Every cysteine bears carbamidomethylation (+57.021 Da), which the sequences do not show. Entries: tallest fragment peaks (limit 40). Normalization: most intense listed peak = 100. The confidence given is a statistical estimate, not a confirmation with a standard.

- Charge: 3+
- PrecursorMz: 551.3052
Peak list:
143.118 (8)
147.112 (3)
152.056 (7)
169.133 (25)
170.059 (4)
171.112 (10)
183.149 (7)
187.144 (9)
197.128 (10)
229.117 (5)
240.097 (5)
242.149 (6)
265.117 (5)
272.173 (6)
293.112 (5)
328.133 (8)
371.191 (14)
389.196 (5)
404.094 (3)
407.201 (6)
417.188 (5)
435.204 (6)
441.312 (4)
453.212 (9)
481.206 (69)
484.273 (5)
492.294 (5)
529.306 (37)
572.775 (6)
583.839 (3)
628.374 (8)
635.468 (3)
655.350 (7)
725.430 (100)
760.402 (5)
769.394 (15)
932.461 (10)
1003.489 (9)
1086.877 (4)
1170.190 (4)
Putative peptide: IQELSEQVPVGSIPR (99%)
Modified residues: none
Molecular formula: C72H122N20O24
Monoisotopic mass: 1650.8941 Da
Explained intensity: 38%
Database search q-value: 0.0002
Species: Caenorhabditis elegans
Precursor neutral mass: 1650.894 Da
Order taken from the database: I1-Q2, S5-V8, G11-I13, P14-R15
Explained peaks:
* 242.149 = b2
* 272.173 = y2
* 371.191 = b3
* 484.273 = b4
* 529.306 = y5
* 628.374 = y6
* 725.430 = y7

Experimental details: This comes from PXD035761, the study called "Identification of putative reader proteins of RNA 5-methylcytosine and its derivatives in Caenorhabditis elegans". The sample derives from Caenorhabditis elegans. Experimental condition: material: whole worm lysate, RNA bait pulldown; time: gravid adult; medium: NGM plates with E. coli HB101. Digest: trypsin. Instrument | Q Exactive. Note that fragments of known charge are reported as if singly charged.